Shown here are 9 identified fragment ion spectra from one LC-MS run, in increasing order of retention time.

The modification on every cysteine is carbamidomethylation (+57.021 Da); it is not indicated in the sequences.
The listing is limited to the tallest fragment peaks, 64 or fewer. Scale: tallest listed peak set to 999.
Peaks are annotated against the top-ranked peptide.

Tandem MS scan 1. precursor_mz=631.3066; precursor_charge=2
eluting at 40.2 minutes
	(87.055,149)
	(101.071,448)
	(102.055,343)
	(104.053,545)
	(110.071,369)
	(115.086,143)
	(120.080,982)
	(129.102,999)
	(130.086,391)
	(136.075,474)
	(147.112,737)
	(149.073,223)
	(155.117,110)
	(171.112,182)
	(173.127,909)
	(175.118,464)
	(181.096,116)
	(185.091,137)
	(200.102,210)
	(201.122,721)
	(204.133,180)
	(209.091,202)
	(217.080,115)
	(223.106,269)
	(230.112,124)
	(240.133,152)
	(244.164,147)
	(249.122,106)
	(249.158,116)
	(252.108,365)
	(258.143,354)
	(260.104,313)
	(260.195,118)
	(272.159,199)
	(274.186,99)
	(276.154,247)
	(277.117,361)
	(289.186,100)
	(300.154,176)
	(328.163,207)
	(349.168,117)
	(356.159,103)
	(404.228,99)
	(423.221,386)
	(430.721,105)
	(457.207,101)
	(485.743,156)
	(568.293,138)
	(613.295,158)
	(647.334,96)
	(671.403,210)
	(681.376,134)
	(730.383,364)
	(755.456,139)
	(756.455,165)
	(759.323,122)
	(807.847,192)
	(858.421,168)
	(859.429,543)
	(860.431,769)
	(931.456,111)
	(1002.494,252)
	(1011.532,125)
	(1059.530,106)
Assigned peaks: 147.112 = y1 +K; 244.164 = y2 +P; 730.383 = y7; 931.456 = y9 +SN; 1002.494 = y10 +A; 260.104 = b2 +MQ; 129.102 = y1-H2O; 130.086 = y1-NH3; 87.055 = imm. N; 101.071 = imm. Q; 104.053 = imm. M; 120.080 = imm. F
ID: MQASNPANFGPK 90%

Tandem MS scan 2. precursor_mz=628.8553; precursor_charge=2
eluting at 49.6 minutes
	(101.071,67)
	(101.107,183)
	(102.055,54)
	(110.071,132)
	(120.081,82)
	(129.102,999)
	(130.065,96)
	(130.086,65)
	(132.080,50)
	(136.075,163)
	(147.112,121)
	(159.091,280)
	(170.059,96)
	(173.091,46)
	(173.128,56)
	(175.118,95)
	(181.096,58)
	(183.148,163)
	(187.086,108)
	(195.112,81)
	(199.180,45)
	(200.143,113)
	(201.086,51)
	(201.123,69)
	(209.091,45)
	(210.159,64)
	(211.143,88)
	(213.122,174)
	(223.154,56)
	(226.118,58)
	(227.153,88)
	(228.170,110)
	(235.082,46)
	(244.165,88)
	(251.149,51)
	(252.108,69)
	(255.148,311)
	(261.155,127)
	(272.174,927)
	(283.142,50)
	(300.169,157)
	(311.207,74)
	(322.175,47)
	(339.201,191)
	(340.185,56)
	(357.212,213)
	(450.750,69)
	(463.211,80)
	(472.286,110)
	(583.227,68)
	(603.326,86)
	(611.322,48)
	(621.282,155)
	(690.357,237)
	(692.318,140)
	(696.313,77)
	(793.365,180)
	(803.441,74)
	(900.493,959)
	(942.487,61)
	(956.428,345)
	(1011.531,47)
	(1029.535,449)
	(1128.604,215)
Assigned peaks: 175.118 = y1 +R; 472.286 = y4 +TVP; 603.326 = y5 +M; 690.357 = y6 +S; 803.441 = y7 +I; 900.493 = y8 +P; 450.750 = y8^2; 1029.535 = y9 +E; 1128.604 = y10 +V; 228.170 = b2 +KV; 357.212 = b3 +E; 1011.531 = y9-H2O; 210.159 = b2-H2O; 211.143 = b2-NH3; 339.201 = b3-H2O; 340.185 = b3-NH3; 101.107 = a1; 173.128 = internal IS-CO; 201.123 = internal IS; 102.055 = imm. E
ID: KVEPISMTVPR 99%
Likely interfering peptide: WIYTAGTSDNK [z=2] - 147.112 = y1; 261.155 = y2; 300.169 = b2; 463.211 = y4; 621.282 = y6; 692.318 = y7; 793.365 = y8; 956.428 = y9

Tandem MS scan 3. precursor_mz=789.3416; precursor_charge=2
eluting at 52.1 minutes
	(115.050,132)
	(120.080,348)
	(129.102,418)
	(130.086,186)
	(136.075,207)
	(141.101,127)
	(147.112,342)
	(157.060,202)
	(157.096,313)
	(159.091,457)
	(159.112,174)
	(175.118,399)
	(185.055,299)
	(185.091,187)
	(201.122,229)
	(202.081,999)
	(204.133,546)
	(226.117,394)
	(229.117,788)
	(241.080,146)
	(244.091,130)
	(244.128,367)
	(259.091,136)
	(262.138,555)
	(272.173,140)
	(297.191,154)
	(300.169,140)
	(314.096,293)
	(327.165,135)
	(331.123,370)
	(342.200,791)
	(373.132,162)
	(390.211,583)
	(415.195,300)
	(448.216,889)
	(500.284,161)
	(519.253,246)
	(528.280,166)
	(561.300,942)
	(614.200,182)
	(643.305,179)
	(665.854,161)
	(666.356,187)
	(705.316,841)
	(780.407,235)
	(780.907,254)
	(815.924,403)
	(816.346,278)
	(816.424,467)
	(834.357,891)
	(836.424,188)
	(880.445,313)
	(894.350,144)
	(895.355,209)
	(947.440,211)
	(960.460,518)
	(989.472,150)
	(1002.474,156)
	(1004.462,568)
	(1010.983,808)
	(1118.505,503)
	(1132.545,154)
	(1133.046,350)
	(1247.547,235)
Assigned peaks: 147.112 = y1 +K; 204.133 = y2 +G; 390.211 = y3 +W; 519.253 = y4 +E; 705.316 = y6 +GE; 834.357 = y7 +E; 947.440 = y8 +I; 1004.462 = y9 +G; 1118.505 = y10 +N; 1247.547 = y11 +E; 202.081 = b2 +SN; 331.123 = b3 +E; 129.102 = y1-H2O; 130.086 = y1-NH3; 816.346 = y7-H2O; 185.055 = b2-NH3; 314.096 = b3-NH3; 614.200 = b6-NH3; 373.132 = internal NEE; 159.091 = imm. W
ID: SNEENGIEGEEWGK 99%

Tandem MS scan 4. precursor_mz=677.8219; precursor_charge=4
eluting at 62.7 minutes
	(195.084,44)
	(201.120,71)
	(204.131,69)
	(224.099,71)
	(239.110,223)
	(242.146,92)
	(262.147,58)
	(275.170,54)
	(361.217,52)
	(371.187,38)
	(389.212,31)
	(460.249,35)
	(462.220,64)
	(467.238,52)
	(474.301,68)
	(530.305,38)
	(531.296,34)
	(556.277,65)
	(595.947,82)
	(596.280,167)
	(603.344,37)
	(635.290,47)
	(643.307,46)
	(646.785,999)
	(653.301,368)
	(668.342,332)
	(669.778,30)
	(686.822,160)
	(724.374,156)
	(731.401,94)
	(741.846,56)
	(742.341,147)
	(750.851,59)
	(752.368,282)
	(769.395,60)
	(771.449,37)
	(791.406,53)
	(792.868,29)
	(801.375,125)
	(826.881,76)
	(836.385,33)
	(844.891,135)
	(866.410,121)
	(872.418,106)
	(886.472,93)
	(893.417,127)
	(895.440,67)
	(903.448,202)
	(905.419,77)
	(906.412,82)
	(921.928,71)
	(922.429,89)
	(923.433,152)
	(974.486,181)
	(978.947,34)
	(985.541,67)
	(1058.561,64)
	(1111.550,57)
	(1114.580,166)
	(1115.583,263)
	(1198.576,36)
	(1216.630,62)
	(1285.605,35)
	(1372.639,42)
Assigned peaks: 262.147 = y2 +SR; 361.217 = y3 +V; 474.301 = y4 +L; 603.344 = y5 +E; 731.401 = y6 +Q; 903.448 = y8 +GD; 974.486 = y9 +A; 1111.550 = y10 +H; 556.277 = y10^2; 371.187 = y10^3; 1198.576 = y11 +S; 1285.605 = y12 +S; 643.307 = y12^2; 1372.639 = y13 +S; 686.822 = y13^2; 750.851 = y14^2 +Q; 801.375 = y15^2 +T; 844.891 = y16^2 +S; 893.417 = y17^2 +P; 595.947 = y17^3; 921.928 = y18^2 +G; 978.947 = y19^2 +N; 467.238 = b3 +RFY; 596.280 = b4 +E; 653.301 = b5 +G; 752.368 = b6 +V; 866.410 = b7 +N; 923.433 = b8 +G; 462.220 = b8^2; 741.846 = y14-H2O^2; 742.341 = y14-NH3^2; 792.868 = y15-NH3^2; 836.385 = y16-NH3^2; 635.290 = b5-H2O; 905.419 = b8-H2O; 906.412 = b8-NH3; 724.374 = a6; 895.440 = a8; 922.429 = y18^2 13C
ID: RFYEGVNGPSTQSSSHAGDQELVSR 99%
Likely interfering peptide: HTGPGILSMANAGK [z=2] - 275.170 = y3; 389.212 = y4; 460.249 = y5; 791.406 = y8; 1058.561 = y11; 1115.583 = y12; 1216.630 = y13

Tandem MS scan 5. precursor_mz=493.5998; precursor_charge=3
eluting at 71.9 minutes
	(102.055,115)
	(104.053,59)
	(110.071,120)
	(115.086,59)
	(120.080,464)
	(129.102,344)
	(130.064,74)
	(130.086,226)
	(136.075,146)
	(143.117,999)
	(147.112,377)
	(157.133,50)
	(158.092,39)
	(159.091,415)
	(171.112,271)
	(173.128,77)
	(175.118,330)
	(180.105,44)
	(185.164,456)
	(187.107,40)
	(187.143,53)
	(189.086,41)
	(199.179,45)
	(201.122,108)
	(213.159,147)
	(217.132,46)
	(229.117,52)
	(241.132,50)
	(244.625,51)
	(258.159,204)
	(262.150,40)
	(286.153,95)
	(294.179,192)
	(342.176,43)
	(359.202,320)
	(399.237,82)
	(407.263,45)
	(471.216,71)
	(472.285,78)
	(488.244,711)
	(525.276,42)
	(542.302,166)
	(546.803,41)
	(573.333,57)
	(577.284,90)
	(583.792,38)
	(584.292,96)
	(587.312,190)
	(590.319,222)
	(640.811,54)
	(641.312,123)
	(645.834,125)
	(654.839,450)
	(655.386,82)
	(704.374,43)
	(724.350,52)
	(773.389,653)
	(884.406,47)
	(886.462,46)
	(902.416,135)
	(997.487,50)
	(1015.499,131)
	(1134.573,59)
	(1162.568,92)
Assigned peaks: 147.112 = y1 +K; 294.179 = y2 +F; 407.263 = y3 +L; 546.803 = y9^2; 590.319 = y10^2 +S; 654.839 = y11^2 +E; 704.374 = y12^2 +V; 171.112 = b2 +AV; 129.102 = y1-H2O; 130.086 = y1-NH3; 645.834 = y11-H2O^2; 143.117 = a2; 102.055 = imm. E; 120.080 = imm. F
ID: AVESSALREELFK 99%
Likely interfering peptide: LVWVPSER [z=2] - 175.118 = y1; 213.159 = b2; 399.237 = b3; 488.244 = y4; 587.312 = y5; 773.389 = y6

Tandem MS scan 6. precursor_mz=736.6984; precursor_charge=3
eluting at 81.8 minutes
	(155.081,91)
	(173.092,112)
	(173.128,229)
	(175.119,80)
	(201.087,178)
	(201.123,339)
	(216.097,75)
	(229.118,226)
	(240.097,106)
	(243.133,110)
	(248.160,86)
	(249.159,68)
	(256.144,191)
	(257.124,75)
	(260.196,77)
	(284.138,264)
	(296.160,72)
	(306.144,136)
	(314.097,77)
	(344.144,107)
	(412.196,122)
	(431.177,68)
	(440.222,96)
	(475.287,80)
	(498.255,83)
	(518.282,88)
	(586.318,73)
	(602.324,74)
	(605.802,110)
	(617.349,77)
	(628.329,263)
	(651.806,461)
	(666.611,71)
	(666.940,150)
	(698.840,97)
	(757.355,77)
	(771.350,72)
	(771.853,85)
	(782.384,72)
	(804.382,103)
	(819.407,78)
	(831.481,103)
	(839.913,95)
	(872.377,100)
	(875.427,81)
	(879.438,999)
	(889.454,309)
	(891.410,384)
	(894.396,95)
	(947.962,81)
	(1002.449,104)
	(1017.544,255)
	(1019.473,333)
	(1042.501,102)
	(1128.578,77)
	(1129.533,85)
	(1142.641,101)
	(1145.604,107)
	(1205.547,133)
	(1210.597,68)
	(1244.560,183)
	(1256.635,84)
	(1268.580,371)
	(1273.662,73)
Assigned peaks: 248.160 = y2 +TK; 498.255 = y4 +SY; 757.355 = y6 +CV; 872.377 = y7 +D; 1268.580 = y11; 698.840 = y12^2 +K; 819.407 = y15^2 +AGL; 947.962 = y17^2 +EQ; 201.087 = b2 +EA; 296.160 = b3-H2O; 173.092 = a2
ID: EALEQAGLKPADIDCVSYTK 90%
Likely interfering peptide: GLPWQSSDQDIAR [z=2] - 175.119 = y1; 602.324 = y5; 804.382 = y7; 891.410 = y8; 1019.473 = y9; 1205.547 = y10

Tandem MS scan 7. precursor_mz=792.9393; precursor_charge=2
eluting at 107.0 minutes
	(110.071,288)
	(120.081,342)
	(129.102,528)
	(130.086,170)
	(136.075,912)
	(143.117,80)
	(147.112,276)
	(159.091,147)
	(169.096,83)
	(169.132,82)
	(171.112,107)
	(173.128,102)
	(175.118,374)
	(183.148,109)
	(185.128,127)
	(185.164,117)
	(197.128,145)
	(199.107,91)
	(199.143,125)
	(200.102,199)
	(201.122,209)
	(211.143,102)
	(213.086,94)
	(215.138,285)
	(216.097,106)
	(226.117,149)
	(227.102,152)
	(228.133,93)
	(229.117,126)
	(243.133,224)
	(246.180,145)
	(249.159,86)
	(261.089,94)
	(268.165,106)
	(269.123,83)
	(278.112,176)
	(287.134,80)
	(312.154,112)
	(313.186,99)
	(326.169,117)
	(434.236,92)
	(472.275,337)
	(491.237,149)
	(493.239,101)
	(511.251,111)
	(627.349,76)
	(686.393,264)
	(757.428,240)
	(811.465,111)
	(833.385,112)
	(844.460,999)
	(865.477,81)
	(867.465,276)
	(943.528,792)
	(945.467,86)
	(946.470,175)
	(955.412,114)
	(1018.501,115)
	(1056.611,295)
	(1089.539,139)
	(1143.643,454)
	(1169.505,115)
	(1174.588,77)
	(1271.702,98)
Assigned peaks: 175.118 = y1 +R; 686.393 = y7; 757.428 = y8 +A; 844.460 = y9 +S; 943.528 = y10 +V; 1056.611 = y11 +L; 1143.643 = y12 +S; 1271.702 = y13 +Q; 243.133 = b2 +EL; 627.349 = y13-H2O^2; 511.251 = b5-H2O; 215.138 = a2; 216.097 = internal SAG; 228.133 = internal GLG; 269.123 = internal AQS-H2O; 287.134 = internal AQS; 313.186 = internal LAQ
ID: ELAQSLVSAGNGLGIR 99%

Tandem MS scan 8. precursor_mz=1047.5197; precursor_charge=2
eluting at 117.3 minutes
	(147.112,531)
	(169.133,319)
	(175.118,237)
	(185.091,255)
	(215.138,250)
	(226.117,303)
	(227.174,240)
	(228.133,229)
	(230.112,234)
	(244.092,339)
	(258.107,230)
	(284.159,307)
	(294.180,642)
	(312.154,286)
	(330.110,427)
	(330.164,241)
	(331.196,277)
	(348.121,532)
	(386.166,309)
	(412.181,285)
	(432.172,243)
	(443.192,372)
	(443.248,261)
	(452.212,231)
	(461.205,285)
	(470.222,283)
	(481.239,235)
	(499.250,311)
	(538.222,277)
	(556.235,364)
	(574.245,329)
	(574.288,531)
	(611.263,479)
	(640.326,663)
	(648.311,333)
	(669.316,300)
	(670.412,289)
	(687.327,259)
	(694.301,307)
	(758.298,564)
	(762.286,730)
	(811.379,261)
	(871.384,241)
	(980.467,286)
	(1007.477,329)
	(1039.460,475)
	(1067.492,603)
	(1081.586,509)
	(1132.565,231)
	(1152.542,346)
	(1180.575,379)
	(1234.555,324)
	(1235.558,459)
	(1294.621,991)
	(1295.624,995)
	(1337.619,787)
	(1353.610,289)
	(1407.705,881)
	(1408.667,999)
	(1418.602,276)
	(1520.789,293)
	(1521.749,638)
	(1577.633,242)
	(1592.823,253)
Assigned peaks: 147.112 = y1 +K; 294.180 = y2 +F; 980.467 = y9; 1067.492 = y10 +S; 1180.575 = y11 +L; 1294.621 = y12 +N; 1407.705 = y13 +I; 1520.789 = y14 +L; 432.172 = b4; 574.245 = b6 +AA; 687.327 = b7 +L; 556.235 = b6-H2O; 669.316 = b7-H2O; 258.107 = internal DAA; 386.166 = internal QDAA; 1295.624 = y12 13C
ID: STQDAALINLSNGEEASVFK 90%
Likely interfering peptide: GTTSGLCGNFNNIM[Oxidation]SDDFK [z=2] - 611.263 = y5; 758.298 = y6; 871.384 = y7; 1577.633 = y13

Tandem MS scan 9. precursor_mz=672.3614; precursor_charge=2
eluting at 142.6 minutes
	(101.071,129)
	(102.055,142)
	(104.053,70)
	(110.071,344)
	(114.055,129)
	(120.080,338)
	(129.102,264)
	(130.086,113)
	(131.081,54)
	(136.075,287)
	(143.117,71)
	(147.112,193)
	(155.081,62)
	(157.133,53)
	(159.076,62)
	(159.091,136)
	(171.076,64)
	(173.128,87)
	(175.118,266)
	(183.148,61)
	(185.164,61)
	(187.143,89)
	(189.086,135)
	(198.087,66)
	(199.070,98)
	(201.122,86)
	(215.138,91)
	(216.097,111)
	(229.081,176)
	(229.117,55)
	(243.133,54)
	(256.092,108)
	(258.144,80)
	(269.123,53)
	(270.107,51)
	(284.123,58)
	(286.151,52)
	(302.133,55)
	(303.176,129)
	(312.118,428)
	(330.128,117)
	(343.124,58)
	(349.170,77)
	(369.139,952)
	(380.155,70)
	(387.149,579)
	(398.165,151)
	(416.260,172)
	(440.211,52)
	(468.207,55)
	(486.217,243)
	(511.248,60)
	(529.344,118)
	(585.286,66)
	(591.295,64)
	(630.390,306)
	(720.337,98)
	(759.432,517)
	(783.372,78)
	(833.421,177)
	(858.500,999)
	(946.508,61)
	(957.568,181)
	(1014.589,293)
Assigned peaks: 175.118 = y1 +R; 303.176 = y2 +Q; 416.260 = y3 +L; 529.344 = y4 +L; 630.390 = y5 +T; 759.432 = y6 +E; 858.500 = y7 +V; 957.568 = y8 +V; 1014.589 = y9 +G; 114.055 = b1 +[Acetyl]-A; 229.081 = b2 +D; 330.128 = b3 +T; 387.149 = b4 +G; 486.217 = b5 +V; 585.286 = b6 +V; 286.151 = y2-NH3; 312.118 = b3-H2O; 369.139 = b4-H2O; 468.207 = b5-H2O; 302.133 = a3; 131.081 = internal TG-CO; 159.076 = internal TG; 187.143 = internal TL-CO; 201.122 = internal VE-CO; 215.138 = internal TL; 229.117 = internal VE; 258.144 = internal TGV; 101.071 = imm. Q; 102.055 = imm. E
ID: [Acetyl]-ADTGVVETLLQR 99%

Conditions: The sample under study is from Sparus aurata. Experimental condition: material: skin mucus; treatment: hypoxia. Digestion protease: trypsin. The instrument used was Q Exactive.